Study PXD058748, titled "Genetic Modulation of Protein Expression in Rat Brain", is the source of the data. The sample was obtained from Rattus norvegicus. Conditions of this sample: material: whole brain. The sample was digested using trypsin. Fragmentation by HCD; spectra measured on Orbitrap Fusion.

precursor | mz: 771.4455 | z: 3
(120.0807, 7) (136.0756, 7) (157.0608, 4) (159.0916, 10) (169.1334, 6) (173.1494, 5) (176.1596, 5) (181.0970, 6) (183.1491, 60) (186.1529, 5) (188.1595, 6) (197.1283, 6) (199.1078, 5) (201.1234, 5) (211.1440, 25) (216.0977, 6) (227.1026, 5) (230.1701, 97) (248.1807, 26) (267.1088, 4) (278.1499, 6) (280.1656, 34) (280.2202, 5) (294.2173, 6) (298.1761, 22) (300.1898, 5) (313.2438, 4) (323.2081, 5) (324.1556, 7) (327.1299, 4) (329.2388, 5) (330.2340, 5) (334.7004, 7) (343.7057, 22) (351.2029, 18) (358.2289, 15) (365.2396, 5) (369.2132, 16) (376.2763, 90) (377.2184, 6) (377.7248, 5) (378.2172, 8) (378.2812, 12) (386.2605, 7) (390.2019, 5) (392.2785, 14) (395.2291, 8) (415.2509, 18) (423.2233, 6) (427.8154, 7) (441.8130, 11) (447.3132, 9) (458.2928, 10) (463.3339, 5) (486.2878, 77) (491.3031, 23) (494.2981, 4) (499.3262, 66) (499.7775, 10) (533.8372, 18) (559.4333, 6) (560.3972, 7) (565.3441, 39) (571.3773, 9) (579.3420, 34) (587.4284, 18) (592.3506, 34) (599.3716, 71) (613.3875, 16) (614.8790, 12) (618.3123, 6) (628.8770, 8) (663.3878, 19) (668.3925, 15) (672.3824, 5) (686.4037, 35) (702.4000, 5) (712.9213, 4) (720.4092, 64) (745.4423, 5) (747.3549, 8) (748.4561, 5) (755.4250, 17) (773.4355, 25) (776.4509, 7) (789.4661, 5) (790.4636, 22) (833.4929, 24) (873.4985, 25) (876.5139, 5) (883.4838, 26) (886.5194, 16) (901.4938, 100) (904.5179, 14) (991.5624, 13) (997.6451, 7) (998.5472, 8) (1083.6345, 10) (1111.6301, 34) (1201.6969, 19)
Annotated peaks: 183.1491 internal PL-CO | 201.1234 internal IS | 211.1440 internal PL | 216.0977 internal SQ | 230.1701 cleaved tag | 280.1656 internal PLS-H2O | 298.1761 internal PLS | 330.2340 a1 | 358.2289 b1 | 369.2132 internal PLSA | 376.2763 y1 | 415.2509 b2 | 458.2928 a3 | 486.2878 b3 | 491.3031 y2 | 571.3773 a4 | 592.3506 y3 | 599.3716 b4 | 663.3878 y4 | 668.3925 b5-H2O | 686.4037 b5 | 702.4000 y5-H2O | 720.4092 y5 | 745.4423 a6 | 755.4250 b6-H2O | 773.4355 b6 | 833.4929 y6 | 873.4985 a7 | 883.4838 b7-H2O | 886.5194 y7-H2O | 901.4938 b7 | 991.5624 y8 | 998.5472 b8 | 1083.6345 a9 | 1111.6301 b9 | 1201.6969 y10
Likeliest peptide: [+229.1629]-QGAISSQPLPLSALGATDK[+229.1629]
Confidence: firm
Other candidates: nothing close
Theoretical neutral mass: 2311.3153 Da
Precursor mass error: -0.3 ppm
Share of listed intensity explained: 63%
Cleavages seen: 16 of 18
Source protein: Protein phosphatase 1, regulatory subunit 13B (Ppp1r13b, A0ABK0LM46)
Residues: 517-535
Taxon: Rattus norvegicus
Neutral mass: 2311.315 Da